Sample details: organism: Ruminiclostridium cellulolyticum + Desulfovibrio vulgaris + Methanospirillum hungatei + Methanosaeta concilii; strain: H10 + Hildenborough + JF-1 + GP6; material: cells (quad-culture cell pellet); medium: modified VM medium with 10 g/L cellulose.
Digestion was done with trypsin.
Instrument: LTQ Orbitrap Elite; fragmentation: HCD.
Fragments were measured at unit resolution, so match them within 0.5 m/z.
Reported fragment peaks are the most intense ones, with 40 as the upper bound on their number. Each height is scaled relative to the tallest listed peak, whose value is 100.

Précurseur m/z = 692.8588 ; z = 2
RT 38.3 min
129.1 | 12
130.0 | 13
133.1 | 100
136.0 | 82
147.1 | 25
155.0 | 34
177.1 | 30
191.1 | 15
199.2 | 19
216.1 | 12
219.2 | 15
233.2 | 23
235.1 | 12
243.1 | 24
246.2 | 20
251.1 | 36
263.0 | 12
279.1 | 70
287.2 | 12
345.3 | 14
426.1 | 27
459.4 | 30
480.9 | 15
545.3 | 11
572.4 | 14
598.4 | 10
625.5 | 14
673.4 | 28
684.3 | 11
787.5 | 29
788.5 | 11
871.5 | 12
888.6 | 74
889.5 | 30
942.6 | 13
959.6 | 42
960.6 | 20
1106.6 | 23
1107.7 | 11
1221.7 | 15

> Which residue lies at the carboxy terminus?
That is lysine (K).

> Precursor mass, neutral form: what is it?
1383.703 Da, where the mass equals 2 times (m/z − 1.00728).

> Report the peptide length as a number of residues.
The peptide is 12 residues long.

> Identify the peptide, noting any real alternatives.
YDFATNTLNVVK - 0.99

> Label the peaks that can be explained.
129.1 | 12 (y1-H2O)
130.0 | 13 (y1-NH3)
133.1 | 100 (none)
136.0 | 82 (none)
147.1 | 25 (y1)
155.0 | 34 (none)
177.1 | 30 (none)
191.1 | 15 (none)
199.2 | 19 (none)
216.1 | 12 (none)
219.2 | 15 (none)
233.2 | 23 (none)
235.1 | 12 (none)
243.1 | 24 (none)
246.2 | 20 (y2)
251.1 | 36 (a2)
263.0 | 12 (none)
279.1 | 70 (b2)
287.2 | 12 (none)
345.3 | 14 (y3)
426.1 | 27 (b3)
459.4 | 30 (y4)
480.9 | 15 (none)
545.3 | 11 (none)
572.4 | 14 (y5)
598.4 | 10 (b5)
625.5 | 14 (none)
673.4 | 28 (y6)
684.3 | 11 (none)
787.5 | 29 (y7)
788.5 | 11 (y7 isotope)
871.5 | 12 (y8-NH3)
888.6 | 74 (y8)
889.5 | 30 (y8 isotope)
942.6 | 13 (y9-NH3)
959.6 | 42 (y9)
960.6 | 20 (y9 isotope)
1106.6 | 23 (y10)
1107.7 | 11 (y10 isotope)
1221.7 | 15 (y11)

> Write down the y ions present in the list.
y1, y2, y3, y4, y5, y6, y7, y8, y9, y10 and y11.

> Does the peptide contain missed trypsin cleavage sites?
Count: 0.